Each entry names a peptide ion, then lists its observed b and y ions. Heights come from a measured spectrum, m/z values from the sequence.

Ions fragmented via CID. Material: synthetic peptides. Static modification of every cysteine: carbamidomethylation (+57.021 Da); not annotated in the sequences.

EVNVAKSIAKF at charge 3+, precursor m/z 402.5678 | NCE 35
166.09 84 y(1)
183.11 45 y(3)++
229.12 7 b(2)
239.65 34 y(4)++
283.17 52 y(5)++
294.18 9 y(2)
321.18 22 b(6)++
343.16 10 b(3)
347.22 277 y(6)++
364.70 2 b(7)++
365.22 615 y(3)
382.74 999 y(7)++
421.24 8 b(8)++
432.27 107 y(8)++
478.30 116 y(4)
489.29 140 y(9)++
513.27 24 b(5)
538.83 18 y(10)++
565.33 140 y(5)
641.36 5 b(6)
693.43 38 y(6)
728.39 1 b(7)
764.47 1 y(7)
841.48 1 b(8)
912.51 1 b(9)

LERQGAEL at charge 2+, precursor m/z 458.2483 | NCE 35
132.10 60 y(1)
243.13 195 b(2)
261.14 17 y(2)
264.15 1 b(4)++
292.66 4 b(5)++
332.18 3 y(3)
337.19 72 y(6)++
389.20 2 y(4)
392.70 576 b(7)++
399.24 6 b(3)
517.26 1 y(5)
527.29 1 b(4)
584.32 26 b(5)
655.35 25 b(6)
673.36 40 y(6)
784.39 999 b(7)
802.41 9 y(7)

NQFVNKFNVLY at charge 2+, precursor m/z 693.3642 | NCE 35
243.11 144 b(2)
295.17 303 y(2)
366.20 4 b(6)++
390.18 172 b(3)
392.22 3 y(6)++
394.23 27 y(3)
449.25 5 y(7)++
489.25 390 b(4)
496.75 99 b(8)++
508.28 20 y(4)
546.29 999 b(9)++
572.31 31 y(9)++
602.83 970 b(10)++
603.29 637 b(5)
636.34 14 y(10)++
655.34 43 y(5)
731.38 71 b(6)
783.44 36 y(6)
878.45 66 b(7)
897.48 154 y(7)
992.49 94 b(8)
996.55 125 y(8)
1091.56 638 b(9)
1143.62 152 y(9)
1204.65 47 b(10)

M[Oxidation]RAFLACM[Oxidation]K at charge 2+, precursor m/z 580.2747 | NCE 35
263.11 5 y(4)++
294.15 379 y(2)
304.14 114 b(2)
353.69 97 b(6)++
375.18 69 b(3)
393.19 3 y(6)++
433.70 70 b(7)++
454.18 485 y(3)
507.22 329 b(8)++
522.25 269 b(4)
525.22 599 y(4)
635.33 681 b(5)
638.30 244 y(5)
706.37 999 b(6)
785.37 186 y(6)
856.41 340 y(7)
866.40 775 b(7)
1012.51 114 y(8)
1013.44 670 b(8)

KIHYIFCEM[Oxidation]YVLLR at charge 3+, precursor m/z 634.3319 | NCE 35
190.13 1 b(3)++
201.15 2 y(3)++
242.19 39 b(2)
271.66 18 b(4)++
288.20 213 y(2)
328.20 42 b(5)++
332.21 25 y(5)++
379.25 280 b(3)
401.29 852 y(3)
401.73 852 b(6)++
405.73 97 y(6)++
470.25 34 y(7)++
481.75 353 b(7)++
500.36 776 y(4)
542.31 236 b(4)
546.27 418 b(8)++
550.27 474 y(8)++
619.79 767 b(9)++
623.80 999 y(9)++
655.39 509 b(5)
663.42 986 y(5)
680.34 197 y(10)++
701.32 529 b(10)++
750.85 538 b(11)++
761.88 377 y(11)++
802.46 280 b(6)
807.40 258 b(12)++
810.45 419 y(6)
830.40 328 y(12)++
863.94 244 b(13)++
886.95 32 y(13)++
939.50 361 y(7)
962.49 134 b(7)
1091.53 94 b(8)
1099.53 144 y(8)
1238.57 25 b(9)
1246.60 65 y(9)
1359.68 9 y(10)
1401.63 5 b(10)
1500.70 1 b(11)
1522.74 3 y(11)

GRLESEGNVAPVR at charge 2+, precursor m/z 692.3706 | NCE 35
214.13 102 b(2)
274.19 14 y(2)
327.21 51 b(3)
328.20 23 y(6)++
365.18 9 b(7)++
371.24 319 y(3)
421.23 18 y(8)++
422.20 27 b(8)++
442.28 342 y(4)
456.26 382 b(4)
471.74 43 b(9)++
507.25 27 b(10)++
529.27 4 y(10)++
541.35 161 y(5)
543.29 68 b(5)
555.78 18 b(11)++
655.39 242 y(6)
663.86 42 y(12)++
672.33 436 b(6)
712.41 923 y(7)
729.35 50 b(7)
841.45 249 y(8)
843.40 212 b(8)
928.48 999 y(9)
942.46 245 b(9)
1013.50 930 b(10)
1057.53 294 y(10)
1110.55 23 b(11)
1170.61 451 y(11)
1209.62 330 b(12)